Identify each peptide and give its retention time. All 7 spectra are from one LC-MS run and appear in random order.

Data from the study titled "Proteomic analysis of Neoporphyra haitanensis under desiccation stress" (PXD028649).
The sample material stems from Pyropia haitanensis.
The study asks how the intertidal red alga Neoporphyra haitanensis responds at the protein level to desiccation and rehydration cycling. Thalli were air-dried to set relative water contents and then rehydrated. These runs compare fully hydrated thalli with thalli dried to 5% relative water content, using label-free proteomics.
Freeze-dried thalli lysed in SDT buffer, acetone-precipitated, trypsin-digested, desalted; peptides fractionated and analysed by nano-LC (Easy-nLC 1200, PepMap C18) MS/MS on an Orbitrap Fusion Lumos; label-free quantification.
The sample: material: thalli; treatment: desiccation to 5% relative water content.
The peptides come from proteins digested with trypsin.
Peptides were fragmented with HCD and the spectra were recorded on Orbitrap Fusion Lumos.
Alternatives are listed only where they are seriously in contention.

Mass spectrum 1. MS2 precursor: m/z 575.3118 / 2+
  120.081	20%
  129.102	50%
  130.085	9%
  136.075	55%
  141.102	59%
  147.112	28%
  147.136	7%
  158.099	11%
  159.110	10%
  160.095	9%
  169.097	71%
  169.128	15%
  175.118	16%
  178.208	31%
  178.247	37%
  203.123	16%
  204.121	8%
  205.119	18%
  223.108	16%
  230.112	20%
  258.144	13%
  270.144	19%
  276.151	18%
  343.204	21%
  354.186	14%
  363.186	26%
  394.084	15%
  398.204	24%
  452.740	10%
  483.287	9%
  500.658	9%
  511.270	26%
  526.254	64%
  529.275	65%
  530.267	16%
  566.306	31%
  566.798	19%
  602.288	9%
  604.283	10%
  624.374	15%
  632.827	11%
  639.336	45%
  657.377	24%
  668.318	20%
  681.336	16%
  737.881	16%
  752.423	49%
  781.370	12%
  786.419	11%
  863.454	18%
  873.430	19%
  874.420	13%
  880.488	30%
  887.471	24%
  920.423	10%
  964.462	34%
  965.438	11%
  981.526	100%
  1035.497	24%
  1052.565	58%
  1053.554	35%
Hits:
1. PATQIIYSEK (99%)
Labelled peaks: {"147.112": "y1", "276.151": "y2", "363.186": "y3", "526.254": "y4", "639.336": "y5", "752.423": "y6", "880.488": "y7", "981.526": "y8", "1052.565": "y9", "169.097": "b2", "270.144": "b3", "398.204": "b4", "624.374": "b6", "129.102": "y1-H2O", "130.085": "y1-NH3", "258.144": "y2-H2O", "863.454": "y7-NH3", "141.102": "a2", "566.306": "prec-H2O²⁺", "566.798": "prec-NH3²⁺", "230.112": "TQ internal", "136.075": "imm(Y)"}
tR = 18.5 min

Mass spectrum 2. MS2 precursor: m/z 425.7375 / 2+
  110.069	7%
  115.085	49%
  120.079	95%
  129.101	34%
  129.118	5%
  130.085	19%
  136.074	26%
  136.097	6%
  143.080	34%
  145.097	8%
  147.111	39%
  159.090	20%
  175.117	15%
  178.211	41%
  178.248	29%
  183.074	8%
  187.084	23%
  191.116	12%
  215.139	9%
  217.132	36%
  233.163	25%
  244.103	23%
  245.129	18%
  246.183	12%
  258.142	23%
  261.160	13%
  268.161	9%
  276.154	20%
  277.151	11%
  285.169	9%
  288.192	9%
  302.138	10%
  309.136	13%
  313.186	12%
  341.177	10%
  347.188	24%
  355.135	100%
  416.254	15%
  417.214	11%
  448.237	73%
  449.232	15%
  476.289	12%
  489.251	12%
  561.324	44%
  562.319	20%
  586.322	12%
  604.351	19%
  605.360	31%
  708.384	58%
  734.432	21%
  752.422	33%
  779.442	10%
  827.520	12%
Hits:
1. AAFLTAEK (99%)
Labelled peaks: {"147.111": "y1", "276.154": "y2", "347.188": "y3", "448.237": "y4", "561.324": "y5", "708.384": "y6", "143.080": "b2", "129.101": "y1-H2O", "130.085": "y1-NH3", "258.142": "y2-H2O", "115.085": "a2", "417.214": "prec-NH3²⁺", "120.079": "imm(F)"}
tR = 19.5 min

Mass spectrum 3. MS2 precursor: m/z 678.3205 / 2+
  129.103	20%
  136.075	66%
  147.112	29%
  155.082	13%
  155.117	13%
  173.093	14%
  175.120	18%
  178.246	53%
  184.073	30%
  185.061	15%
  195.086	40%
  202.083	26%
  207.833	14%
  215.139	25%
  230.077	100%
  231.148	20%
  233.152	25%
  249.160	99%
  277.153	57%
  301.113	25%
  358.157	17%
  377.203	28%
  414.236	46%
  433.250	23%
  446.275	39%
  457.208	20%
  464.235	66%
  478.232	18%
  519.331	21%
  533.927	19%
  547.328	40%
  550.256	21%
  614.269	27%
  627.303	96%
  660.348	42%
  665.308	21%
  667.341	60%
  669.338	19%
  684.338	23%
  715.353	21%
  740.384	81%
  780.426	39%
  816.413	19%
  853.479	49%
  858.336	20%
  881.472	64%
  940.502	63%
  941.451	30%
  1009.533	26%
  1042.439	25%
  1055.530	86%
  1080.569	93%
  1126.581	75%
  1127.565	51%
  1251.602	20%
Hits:
1. NDADSLLYSTEK (99%)
Labelled peaks: {"147.112": "y1", "377.203": "y3", "464.235": "y4", "627.303": "y5", "740.384": "y6", "853.479": "y7", "940.502": "y8", "1055.530": "y9", "1126.581": "y10", "230.077": "b2", "301.113": "b3", "129.103": "y1-H2O", "202.083": "a2", "136.075": "imm(Y)"}
Looks chimeric with: YLAQTITQQYK [z=2] - b2 277.153, y5 667.341, y6 780.426, y7 881.472, y8 1009.533, y9 1080.569
tR = 27.4 min

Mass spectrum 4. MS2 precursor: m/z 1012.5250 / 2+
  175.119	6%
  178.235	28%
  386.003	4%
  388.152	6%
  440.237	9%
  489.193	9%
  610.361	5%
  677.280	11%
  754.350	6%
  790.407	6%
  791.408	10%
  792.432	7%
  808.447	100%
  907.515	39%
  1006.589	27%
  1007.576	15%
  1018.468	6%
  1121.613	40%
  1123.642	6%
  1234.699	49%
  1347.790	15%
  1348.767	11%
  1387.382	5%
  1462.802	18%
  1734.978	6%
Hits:
1. STTGSQDILDVVPTGIHQR (99%)
Labelled peaks: {"175.119": "y1", "440.237": "y3", "808.447": "y7", "907.515": "y8", "1006.589": "y9", "1121.613": "y10", "1234.699": "y11", "1347.790": "y12", "1462.802": "y13", "677.280": "b7", "1018.468": "b10", "791.408": "y7-NH3", "388.152": "GSQD internal"}
tR = 39.9 min

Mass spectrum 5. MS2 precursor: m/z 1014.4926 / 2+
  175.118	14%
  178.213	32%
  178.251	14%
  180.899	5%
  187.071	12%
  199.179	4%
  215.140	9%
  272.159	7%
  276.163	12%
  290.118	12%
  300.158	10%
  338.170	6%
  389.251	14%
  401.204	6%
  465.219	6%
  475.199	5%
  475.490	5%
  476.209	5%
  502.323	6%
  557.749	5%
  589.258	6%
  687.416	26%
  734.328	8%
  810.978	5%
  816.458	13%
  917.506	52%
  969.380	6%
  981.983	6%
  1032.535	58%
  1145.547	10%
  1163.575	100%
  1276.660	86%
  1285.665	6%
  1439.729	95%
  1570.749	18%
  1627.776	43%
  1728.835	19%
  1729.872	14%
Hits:
1. GEITGMYLMDTEGQIITR (99%)
Labelled peaks: {"175.118": "y1", "276.163": "y2", "389.251": "y3", "687.416": "y6", "816.458": "y7", "917.506": "y8", "1032.535": "y9", "1163.575": "y10", "1276.660": "y11", "1439.729": "y12", "1570.749": "y13", "1627.776": "y14", "1728.835": "y15", "187.071": "b2", "300.158": "b3", "401.204": "b4", "589.258": "b6", "734.328": "b7-H2O", "272.159": "a3", "215.140": "IT internal", "290.118": "TGM internal", "465.219": "GMYL internal"}
tR = 51.5 min

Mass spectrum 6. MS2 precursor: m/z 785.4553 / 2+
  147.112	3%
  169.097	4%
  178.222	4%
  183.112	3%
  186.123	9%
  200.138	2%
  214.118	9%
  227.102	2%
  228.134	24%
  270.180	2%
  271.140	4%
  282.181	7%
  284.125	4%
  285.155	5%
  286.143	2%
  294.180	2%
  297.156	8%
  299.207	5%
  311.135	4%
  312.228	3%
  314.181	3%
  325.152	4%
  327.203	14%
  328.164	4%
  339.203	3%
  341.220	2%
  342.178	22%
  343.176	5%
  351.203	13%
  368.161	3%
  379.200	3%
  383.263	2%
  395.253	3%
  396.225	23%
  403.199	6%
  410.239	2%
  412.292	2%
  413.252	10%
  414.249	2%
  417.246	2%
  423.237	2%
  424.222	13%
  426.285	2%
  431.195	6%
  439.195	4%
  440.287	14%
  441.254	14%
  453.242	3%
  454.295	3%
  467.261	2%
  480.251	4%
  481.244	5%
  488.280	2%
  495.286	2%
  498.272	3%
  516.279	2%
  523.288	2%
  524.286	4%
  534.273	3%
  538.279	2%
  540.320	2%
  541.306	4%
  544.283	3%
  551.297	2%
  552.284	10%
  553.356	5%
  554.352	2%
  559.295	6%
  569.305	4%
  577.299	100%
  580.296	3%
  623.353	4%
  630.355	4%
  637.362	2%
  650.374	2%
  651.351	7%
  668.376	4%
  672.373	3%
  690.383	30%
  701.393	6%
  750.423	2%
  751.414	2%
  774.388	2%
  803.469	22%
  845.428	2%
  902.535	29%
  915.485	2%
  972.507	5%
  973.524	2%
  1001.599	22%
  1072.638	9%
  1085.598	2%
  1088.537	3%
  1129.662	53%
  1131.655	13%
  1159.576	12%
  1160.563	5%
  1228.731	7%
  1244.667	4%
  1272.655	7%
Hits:
1. GGLNVGAVVILPEGFK (99%)
Labelled peaks: {"147.112": "y1", "294.180": "y2", "351.203": "y3", "480.251": "y4", "577.299": "y5", "690.383": "y6", "803.469": "y7", "902.535": "y8", "1001.599": "y9", "1072.638": "y10", "1129.662": "y11", "1228.731": "y12", "228.134": "b3", "342.178": "b4", "441.254": "b5", "498.272": "b6", "569.305": "b7", "668.376": "b8", "559.295": "y5-H2O", "672.373": "y6-H2O", "325.152": "b4-NH3", "423.237": "b5-H2O", "424.222": "b5-NH3", "481.244": "b6-NH3", "551.297": "b7-H2O", "552.284": "b7-NH3", "650.374": "b8-H2O", "651.351": "b8-NH3", "750.423": "b9-NH3", "200.138": "a3", "314.181": "a4", "413.252": "a5", "541.306": "a7", "186.123": "NV-CO internal", "214.118": "NV internal", "227.102": "PE internal", "270.180": "AVV internal", "271.140": "NVG internal", "284.125": "PEG internal", "285.155": "GLN internal", "312.228": "VVI internal", "327.203": "LNV internal", "383.263": "AVVI internal", "431.195": "PEGF internal"}
tR = 55.3 min

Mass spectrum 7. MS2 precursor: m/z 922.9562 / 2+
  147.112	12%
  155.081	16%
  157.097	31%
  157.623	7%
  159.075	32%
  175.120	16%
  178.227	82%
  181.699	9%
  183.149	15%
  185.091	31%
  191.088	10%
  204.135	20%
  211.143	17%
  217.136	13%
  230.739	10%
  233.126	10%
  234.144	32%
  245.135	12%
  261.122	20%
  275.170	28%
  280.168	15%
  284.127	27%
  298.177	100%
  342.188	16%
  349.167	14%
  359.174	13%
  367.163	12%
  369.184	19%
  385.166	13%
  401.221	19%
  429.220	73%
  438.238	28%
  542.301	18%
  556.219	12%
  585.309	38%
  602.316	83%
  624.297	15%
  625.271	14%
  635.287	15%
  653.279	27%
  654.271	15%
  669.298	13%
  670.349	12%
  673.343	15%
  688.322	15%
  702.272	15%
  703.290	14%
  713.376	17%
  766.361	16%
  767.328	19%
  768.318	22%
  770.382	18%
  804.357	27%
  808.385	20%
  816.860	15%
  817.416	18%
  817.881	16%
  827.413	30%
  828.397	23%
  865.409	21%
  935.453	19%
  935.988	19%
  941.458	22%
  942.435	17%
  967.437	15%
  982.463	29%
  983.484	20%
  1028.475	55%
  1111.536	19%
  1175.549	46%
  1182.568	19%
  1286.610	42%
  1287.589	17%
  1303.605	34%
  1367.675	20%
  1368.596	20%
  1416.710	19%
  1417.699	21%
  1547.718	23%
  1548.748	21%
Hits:
1. SPIMIQFSNGGGAFYAGK (99%)
Labelled peaks: {"147.112": "y1", "204.135": "y2", "275.170": "y3", "438.238": "y4", "585.309": "y5", "713.376": "y7", "770.382": "y8", "827.413": "y9", "941.458": "y10", "1028.475": "y11", "1175.549": "y12", "1303.605": "y13", "1416.710": "y14", "1547.718": "y15", "185.091": "b2", "298.177": "b3", "429.220": "b4", "542.301": "b5", "670.349": "b6", "817.416": "b7", "280.168": "b3-H2O", "157.097": "a2", "401.221": "a4", "342.188": "PIM internal"}
tR = 48.7 min